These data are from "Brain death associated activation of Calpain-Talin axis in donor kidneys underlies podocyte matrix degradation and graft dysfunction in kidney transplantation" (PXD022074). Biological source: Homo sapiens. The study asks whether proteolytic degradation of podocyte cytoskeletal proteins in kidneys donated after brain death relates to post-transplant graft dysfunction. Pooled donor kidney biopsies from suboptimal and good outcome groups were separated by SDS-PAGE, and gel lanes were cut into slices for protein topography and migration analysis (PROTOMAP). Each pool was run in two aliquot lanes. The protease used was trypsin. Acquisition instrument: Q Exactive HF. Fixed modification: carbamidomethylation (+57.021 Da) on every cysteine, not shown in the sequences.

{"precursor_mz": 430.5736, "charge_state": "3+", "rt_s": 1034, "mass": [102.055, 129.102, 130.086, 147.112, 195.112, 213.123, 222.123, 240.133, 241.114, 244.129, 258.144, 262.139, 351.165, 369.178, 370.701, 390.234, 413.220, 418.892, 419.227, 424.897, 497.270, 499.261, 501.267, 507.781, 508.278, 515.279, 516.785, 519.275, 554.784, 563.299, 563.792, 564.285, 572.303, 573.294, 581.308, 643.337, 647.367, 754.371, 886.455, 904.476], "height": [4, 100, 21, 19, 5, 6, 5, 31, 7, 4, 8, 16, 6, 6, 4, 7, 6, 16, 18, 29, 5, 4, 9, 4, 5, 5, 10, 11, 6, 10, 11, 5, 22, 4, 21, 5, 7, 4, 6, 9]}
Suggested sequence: KKEESEALDIK
Confidence in the match: tentative, 45%
Also possible: KQVSATKAEAEK (doubtful, 15%); KKEESEALIDK (doubtful, 5%)
Observed mass: 1288.699 Da
Fragment ions for the leading candidate: imm(E) 102.055, b2++ 129.102, y1-NH3+ 130.086, y1+ 147.112, b4++ 258.144, parent-NH3+++ 424.897, b4-H2O+ 497.270, b4+ 515.279, b10-H2O++ 563.299, b10-NH3++ 563.792, b10++ 572.303, y10++ 581.308, y8-H2O+ 886.455, y8+ 904.476